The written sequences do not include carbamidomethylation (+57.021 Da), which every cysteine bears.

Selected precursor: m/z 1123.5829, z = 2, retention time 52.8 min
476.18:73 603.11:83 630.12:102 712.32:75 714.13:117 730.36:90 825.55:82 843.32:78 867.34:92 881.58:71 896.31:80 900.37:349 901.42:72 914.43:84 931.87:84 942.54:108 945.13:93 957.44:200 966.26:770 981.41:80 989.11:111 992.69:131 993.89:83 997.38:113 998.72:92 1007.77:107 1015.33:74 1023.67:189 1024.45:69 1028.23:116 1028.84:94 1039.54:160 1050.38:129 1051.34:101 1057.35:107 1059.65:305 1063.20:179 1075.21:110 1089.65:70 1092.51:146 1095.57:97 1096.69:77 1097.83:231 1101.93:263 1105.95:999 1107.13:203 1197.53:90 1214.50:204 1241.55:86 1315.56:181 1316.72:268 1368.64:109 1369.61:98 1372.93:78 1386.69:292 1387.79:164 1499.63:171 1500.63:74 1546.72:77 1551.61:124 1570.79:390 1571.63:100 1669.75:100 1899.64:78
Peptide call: TVDNFVALATGEKGFGYKNSK
Match probability: 99%
PTMs: none
Formula: C101H156N26O32
Calculated monoisotopic mass: 2245.1379 Da
Precursor error: +5.9 ppm
Bond coverage: 12 of 20
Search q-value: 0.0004
Species: Homo sapiens
Measured neutral mass: 2245.151 Da
Residues whose order the peaks leave open: T1-V2, N4-F5, G14-Y17, K18-K21
Fragment assignments: 966.26 = y18 2+, 1570.79 = y15, 900.37 = y8, 1386.69 = y13, 1214.50 = y11, 1023.67 = y19 2+, 1315.56 = y12, 1499.63 = y14, 1387.79 = y13 iso1, 1028.23 = y9, 1368.64 = y13-H2O, 1571.63 = y15 iso1, 1669.75 = y16, 1369.61 = y13-H2O iso1, 730.36 = b7-NH3, 1197.53 = y11-NH3, 914.43 = b9-NH3, 1500.63 = y14 iso1, 1015.33 = b10-NH3, 476.18 = y4, 901.42 = y8 iso1, 1089.65 = b11

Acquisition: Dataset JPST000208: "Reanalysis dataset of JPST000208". Sampled organism(s): Homo sapiens. Recorded for this sample: material: cultured cells; health: colorectal cancer; mixed cell lines: SW480 (non-metastatic) and SW620 (metastatic). For digestion, trypsin was used. Tandem mass spectra were obtained on LTQ Orbitrap Velos. The fragment scans are low resolution (about ±0.5 m/z).